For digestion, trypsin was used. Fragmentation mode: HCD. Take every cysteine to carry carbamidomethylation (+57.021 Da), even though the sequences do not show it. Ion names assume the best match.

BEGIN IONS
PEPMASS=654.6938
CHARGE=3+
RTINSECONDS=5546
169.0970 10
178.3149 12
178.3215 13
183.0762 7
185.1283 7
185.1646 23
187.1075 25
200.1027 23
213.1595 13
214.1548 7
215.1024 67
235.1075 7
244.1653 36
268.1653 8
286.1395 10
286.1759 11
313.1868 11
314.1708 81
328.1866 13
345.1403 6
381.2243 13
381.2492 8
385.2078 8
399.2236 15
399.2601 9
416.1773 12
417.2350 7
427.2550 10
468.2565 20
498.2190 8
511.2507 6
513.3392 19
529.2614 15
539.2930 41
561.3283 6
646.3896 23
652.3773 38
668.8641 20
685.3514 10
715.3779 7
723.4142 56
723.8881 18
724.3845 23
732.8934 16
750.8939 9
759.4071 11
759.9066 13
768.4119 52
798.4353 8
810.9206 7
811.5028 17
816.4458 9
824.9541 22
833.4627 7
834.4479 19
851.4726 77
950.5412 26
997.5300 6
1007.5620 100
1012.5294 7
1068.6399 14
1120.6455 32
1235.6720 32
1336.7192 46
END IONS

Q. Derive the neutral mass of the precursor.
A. 1961.060 Da, found by subtracting 1.00728 from the m/z and multiplying the difference by 3.

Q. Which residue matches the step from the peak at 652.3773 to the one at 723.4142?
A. Measured gap 71.0369 versus residue mass 71.0371: a match to alanine (A).

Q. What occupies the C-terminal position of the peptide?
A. Lysine, K.

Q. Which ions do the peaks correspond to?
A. {"244.1653": "y2", "381.2243": "y3", "468.2565": "y4", "539.2930": "y5", "652.3773": "y6", "723.4142": "y7", "851.4726": "y8", "950.5412": "y9", "1007.5620": "y10", "1120.6455": "y11", "1235.6720": "y12", "1336.7192": "y13", "668.8641": "y13++", "732.8934": "y14++", "768.4119": "y15++", "824.9541": "y16++", "215.1024": "b2", "314.1708": "b3", "427.2550": "b4", "1012.5294": "b10", "833.4627": "y8-H2O", "834.4479": "y8-NH3", "417.2350": "y8-H2O++", "723.8881": "y14-H2O++", "724.3845": "y14-NH3++", "759.4071": "y15-H2O++", "816.4458": "y16-NH3++", "187.1075": "a2", "286.1759": "a3", "399.2601": "a4", "185.1283": "int. IA", "185.1646": "int. VI-CO", "200.1027": "int. AQ", "213.1595": "int. VI", "286.1395": "int. DLG", "313.1868": "int. IAQ", "328.1866": "int. DVI", "345.1403": "int. QTD", "385.2078": "int. DLGV", "399.2236": "int. DVIA", "416.1773": "int. AQTD", "759.9066": "y15-H2O++ 13C"}

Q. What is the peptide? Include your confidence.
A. VDVIAQTDLGVQALASHPK
Confidence in the match: 98%

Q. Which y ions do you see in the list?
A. y2, y3, y4, y5, y6, y7, y8, y9, y10, y11, y12, y13, y14, y15 and y16.

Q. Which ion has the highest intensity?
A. m/z 1007.5620 represents y10, namely the last 10 residues (GVQALASHPK), charge 1+.